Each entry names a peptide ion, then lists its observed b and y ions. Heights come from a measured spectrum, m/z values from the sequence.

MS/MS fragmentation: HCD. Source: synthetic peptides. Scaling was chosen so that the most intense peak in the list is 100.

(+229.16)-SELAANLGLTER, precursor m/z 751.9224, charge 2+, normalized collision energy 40
[175.119] 100 y1+; [304.162] 14 y2+; [317.202] 41 b1+; [405.209] 11 y3+; [446.245] 95 b2+; [518.293] 5 y4+; [559.329] 49 b3+; [575.315] 16 y5+; [630.366] 65 b4+; [688.399] 14 y6+;
[701.403] 51 b5+; [802.442] 11 y7+; [815.446] 76 b6+; [873.479] 22 y8+; [928.530] 19 b7+; [944.516] 35 y9+; [985.552] 41 b8+; [1057.600] 32 y10+; [1098.636] 11 b9+; [1186.643] 16 y11+;
[1199.683] 3 b10+

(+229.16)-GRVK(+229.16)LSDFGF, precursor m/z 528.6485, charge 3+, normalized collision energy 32
[166.086] 53 y1+; [222.150] 11 b2++; [223.108] 37 y2+; [370.176] 5 y3+; [450.313] 5 b4++; [542.361] 5 b3+; [607.885] 100 b7++; [681.419] 26 b8++; [709.930] 74 b9++

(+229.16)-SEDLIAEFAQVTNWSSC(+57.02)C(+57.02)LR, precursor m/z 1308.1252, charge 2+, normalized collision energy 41
[175.119] 9 y1+; [288.203] 2 y2+; [317.202] 8 b1+; [446.245] 10 b2+; [448.234] 3 y3+; [561.272] 100 b3+; [608.264] 2 y4+; [674.356] 35 b4+; [695.296] 3 y5+; [782.328] 3 y6+;
[787.440] 22 b5+; [858.477] 13 b6+; [987.520] 13 b7+; [1082.451] 3 y8+; [1134.588] 4 b8+; [1183.498] 3 y9+; [1205.625] 2 b9+; [1282.567] 2 y10+; [1481.662] 2 y12+

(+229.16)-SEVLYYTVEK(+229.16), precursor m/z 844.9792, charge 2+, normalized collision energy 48
[317.202] 31 b1+; [376.276] 14 y1+; [446.245] 100 b2+; [505.318] 7 y2+; [545.313] 46 b3+; [604.387] 3 y3+; [658.397] 25 b4+; [705.434] 2 y4+; [821.461] 7 b5+; [868.498] 1 y5+

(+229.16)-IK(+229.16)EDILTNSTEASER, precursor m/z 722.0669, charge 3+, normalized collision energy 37
[175.119] 17 y1+; [304.162] 1 y2+; [343.254] 5 b1+; [350.760] 2 b2++; [391.194] 2 y3+; [415.281] 5 b3++; [462.231] 11 y4+; [472.794] 100 b4++; [529.337] 21 b5++; [585.879] 17 b6++;
[591.273] 3 y5+; [636.402] 7 b7++; [692.321] 5 y6+; [693.424] 8 b8++; [736.940] 4 b9++; [779.353] 8 y7+; [787.464] 8 b10++; [851.985] 5 b11++; [887.504] 2 b12++; [893.396] 10 y8+;
[911.473] 6 y14++; [944.582] 7 b4+; [994.444] 16 y9+; [1057.666] 2 b5+; [1107.528] 8 y10+; [1170.750] 2 b6+; [1220.612] 14 y11+; [1335.639] 3 y12+; [1464.681] 2 y13+

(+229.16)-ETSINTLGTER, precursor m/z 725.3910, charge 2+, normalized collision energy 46
[175.119] 100 y1+; [304.162] 10 y2+; [359.213] 53 b1+; [405.209] 5 y3+; [460.260] 32 b2+; [462.231] 15 y4+; [546.288] 4 y10++; [547.292] 90 b3+; [575.315] 14 y5+; [660.377] 44 b4+;
[676.362] 9 y6+; [774.419] 57 b5+; [790.405] 7 y7+; [875.467] 15 b6+; [903.489] 5 y8+; [988.551] 1 b7+; [990.521] 7 y9+; [1045.573] 2 b8+; [1091.569] 10 y10+

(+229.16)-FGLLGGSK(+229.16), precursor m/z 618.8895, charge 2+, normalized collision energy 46
[376.276] 27 y1+; [377.239] 46 b1+; [434.260] 100 b2+; [463.308] 13 y2+; [520.329] 25 y3+; [547.344] 67 b3+; [577.351] 50 y4+; [660.428] 19 b4+; [690.435] 25 y5+; [717.450] 12 b5+;
[774.471] 7 b6+; [803.519] 6 y6+; [860.540] 12 y7+